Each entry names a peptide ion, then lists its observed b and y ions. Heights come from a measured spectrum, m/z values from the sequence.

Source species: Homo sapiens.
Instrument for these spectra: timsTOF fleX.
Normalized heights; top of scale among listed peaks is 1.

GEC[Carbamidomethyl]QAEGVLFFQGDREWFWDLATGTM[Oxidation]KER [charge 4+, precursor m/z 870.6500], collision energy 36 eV
347.102:0.43 "b3"
419.708:0.51 "y7 2+"
455.227:0.38 "y8 2+"
475.161:0.64 "b4"
511.769:0.46 "y9 2+"
546.198:0.98 "b5"
569.282:0.42 "y10 2+"
662.322:0.39 "y11 2+"
675.240:0.41 "b6"
732.262:0.18 "b7"
735.856:0.47 "y12 2+"
737.361:0.38 "y6"
828.896:0.58 "y13 2+"
831.330:0.26 "b8"
838.409:0.41 "y7"
893.417:0.33 "y14 2+"
909.446:1.00 "y8"
944.414:0.26 "b9"
1229.531:0.27 "b20 2+"
1238.551:0.18 "b11"
1268.589:0.25 "y20 2+"
1323.636:0.06 "y11"
1325.131:0.42 "y21 2+"
1374.666:0.11 "y22 2+"
1467.698:0.23 "y24 2+"

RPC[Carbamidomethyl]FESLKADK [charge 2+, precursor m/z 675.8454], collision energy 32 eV
262.140:0.21 "y2"
333.177:0.70 "y3"
414.192:0.31 "b3"
461.272:0.47 "y4"
561.260:0.31 "b4"
574.356:0.39 "y5"
661.388:0.19 "y6"
690.303:0.42 "b5"
777.335:0.66 "b6"
790.430:0.19 "y7"
890.419:1.00 "b7"
937.499:0.45 "y8"
1018.514:0.50 "b8"
1089.551:0.37 "b9"
1097.530:0.19 "y9"
1194.582:0.13 "y10"
1204.578:0.33 "b10"

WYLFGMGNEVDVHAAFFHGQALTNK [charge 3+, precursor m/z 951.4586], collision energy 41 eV
350.150:1.00 "b2"
362.203:0.34 "y3"
463.234:0.36 "b3"
610.302:0.42 "b4"
617.322:0.38 "y11 2+"
652.841:0.45 "y12 2+"
667.324:0.65 "b5"
770.905:0.42 "y14 2+"
798.364:0.37 "b6"
810.369:0.53 "b14 2+"
828.418:0.61 "y15 2+"
845.888:0.58 "b15 2+"
868.464:0.15 "y8"
877.952:0.51 "y16 2+"
942.474:0.35 "y17 2+"
999.495:0.36 "y18 2+"
1015.532:0.29 "y9"
1028.006:0.30 "y19 2+"
1093.526:0.38 "y20 2+"
1098.471:0.12 "b9"
1122.037:0.53 "y21 2+"
1195.571:0.46 "y22 2+"
1197.540:0.34 "b10"
1252.113:0.23 "y23 2+"
1333.645:0.45 "y24 2+"
1540.802:0.28 "y14"

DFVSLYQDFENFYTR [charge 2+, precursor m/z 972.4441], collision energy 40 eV
362.171:0.41 "b3"
439.230:0.32 "y3"
449.203:0.51 "b4"
562.287:1.00 "b5"
700.341:0.68 "y5"
725.350:0.51 "b6"
853.409:0.71 "b7"
968.436:0.79 "b8"
1091.479:0.68 "y8"
1382.601:0.67 "y10"
1495.685:0.59 "y11"

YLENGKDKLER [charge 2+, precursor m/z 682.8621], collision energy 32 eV
520.240:0.64 "b4"
545.341:1.00 "y4"
660.367:0.67 "y5"
705.357:0.27 "b6"
820.384:0.12 "b7"
845.484:0.49 "y7"
959.527:0.34 "y8"
1088.569:0.48 "y9"

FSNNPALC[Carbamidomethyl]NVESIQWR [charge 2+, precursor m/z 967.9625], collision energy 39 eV
349.151:0.50 "b3"
361.198:0.92 "y2"
463.194:1.00 "b4"
489.257:0.61 "y3"
560.246:0.79 "b5"
602.341:0.74 "y4"
631.283:0.74 "b6"
689.373:0.37 "y5"
744.367:0.85 "b7"
818.416:0.39 "y6"
904.398:0.39 "b8"
917.484:0.45 "y7"
1018.441:0.42 "b9"
1031.527:0.75 "y8"
1117.510:0.44 "b10"
1191.557:0.85 "y9"
1304.642:0.22 "y10"
1333.584:0.75 "b12"
1446.668:0.75 "b13"
1472.731:0.37 "y12"

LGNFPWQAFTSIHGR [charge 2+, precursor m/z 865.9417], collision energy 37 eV
285.156:0.73 "b3"
369.199:0.55 "y3"
432.224:0.76 "b4"
482.283:0.43 "y4"
529.277:0.74 "b5"
569.315:0.69 "y5"
670.363:0.38 "y6"
715.356:0.63 "b6"
817.432:0.31 "y7"
843.415:0.89 "b7"
888.469:0.56 "y8"
1016.527:1.00 "y9"
1202.607:0.68 "y10"
1299.659:0.60 "y11"

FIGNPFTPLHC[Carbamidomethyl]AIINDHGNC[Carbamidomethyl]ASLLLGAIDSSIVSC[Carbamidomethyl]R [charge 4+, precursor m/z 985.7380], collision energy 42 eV
335.150:0.33 "y2"
422.182:1.00 "y3"
518.758:0.40 "y9 2+"
521.250:0.54 "y4"
634.334:0.23 "y5"
695.872:0.21 "y13 2+"
721.366:0.28 "y6"
808.398:0.95 "y7"
911.464:0.64 "y17 2+"
923.425:0.61 "y8"
987.530:0.87 "b9"
1036.509:0.30 "y9"
1107.546:0.27 "y10"
1164.568:0.50 "y11"
1219.062:0.44 "b22 2+"
1293.144:0.41 "y24 2+"
1332.146:0.16 "b24 2+"
1388.688:0.30 "b25 2+"
1452.718:0.49 "b27 2+"

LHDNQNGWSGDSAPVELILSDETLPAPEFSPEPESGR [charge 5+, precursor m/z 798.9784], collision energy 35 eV
386.185:0.39 "y7 2+"
429.701:0.21 "y8 2+"
448.215:0.30 "y4"
480.220:0.08 "b4"
545.268:0.32 "y5"
608.279:0.32 "b5"
616.283:1.00 "y11 2+"
651.802:0.13 "y12 2+"
674.310:0.20 "y6"
700.328:0.79 "y13 2+"
756.870:0.24 "y14 2+"
771.363:0.46 "y7"
807.394:0.40 "y15 2+"
858.395:0.26 "y8"
910.914:0.20 "b17 2+"
972.945:0.15 "y18 2+"
1005.464:0.07 "y9"
1023.998:0.20 "b19 2+"
1231.559:0.43 "y11"
1302.596:0.17 "y12"
1399.649:0.15 "y13"

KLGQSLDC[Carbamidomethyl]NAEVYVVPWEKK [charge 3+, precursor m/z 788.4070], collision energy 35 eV
242.186:0.38 "b2"
344.195:0.41 "y5 2+"
427.266:0.44 "b4"
443.263:0.50 "y7 2+"
514.298:0.18 "b5"
524.795:0.48 "y8 2+"
544.264:0.26 "b10 2+"
574.329:0.32 "y9 2+"
590.330:0.29 "y4"
608.785:0.46 "b11 2+"
627.382:0.32 "b6"
638.850:0.17 "y10 2+"
658.319:1.00 "b12 2+"
674.369:0.41 "y11 2+"
687.382:0.74 "y5"
739.851:0.90 "b13 2+"
742.409:0.23 "b7"
786.451:0.44 "y6"
789.385:0.36 "b14 2+"
811.406:0.41 "y13 2+"
838.919:0.50 "b15 2+"
885.519:0.47 "y7"
902.440:0.30 "b8"
1016.483:0.17 "b9"
1048.583:0.40 "y8"
1061.517:0.35 "y18 2+"
1087.520:0.33 "b10"
1147.651:0.29 "y9"
1216.563:0.19 "b11"
1276.694:0.44 "y10"
1315.631:0.13 "b12"

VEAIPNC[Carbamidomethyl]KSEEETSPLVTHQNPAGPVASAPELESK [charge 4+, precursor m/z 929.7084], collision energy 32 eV
229.118:0.71 "b2"
363.187:0.74 "y3"
413.239:0.49 "b4"
564.301:0.84 "y11 2+"
592.812:0.99 "y12 2+"
629.293:0.87 "b11 2+"
676.856:0.62 "y14 2+"
702.367:0.10 "y6"
787.854:0.70 "b14 2+"
860.436:0.33 "y8"
931.473:0.35 "y9"
1071.563:1.00 "y21 2+"
1127.594:0.47 "y11"
1165.603:0.53 "y23 2+"
1182.560:0.96 "b21 2+"
1184.616:0.56 "y12"
1266.605:0.63 "b23 2+"
1295.116:0.45 "b24 2+"

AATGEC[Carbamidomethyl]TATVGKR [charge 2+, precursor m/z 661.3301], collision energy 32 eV
303.214:0.48 "y2"
360.235:0.38 "y3"
430.193:0.56 "b5"
459.304:0.32 "y4"
560.352:1.00 "y5"
590.224:0.40 "b6"
631.389:0.56 "y6"
691.272:0.10 "b7"
732.436:0.38 "y7"
863.356:0.50 "b9"
892.467:0.29 "y8"
962.425:0.51 "b10"
1021.510:0.66 "y9"
1078.531:0.36 "y10"
1147.541:0.29 "b12"
1179.579:0.46 "y11"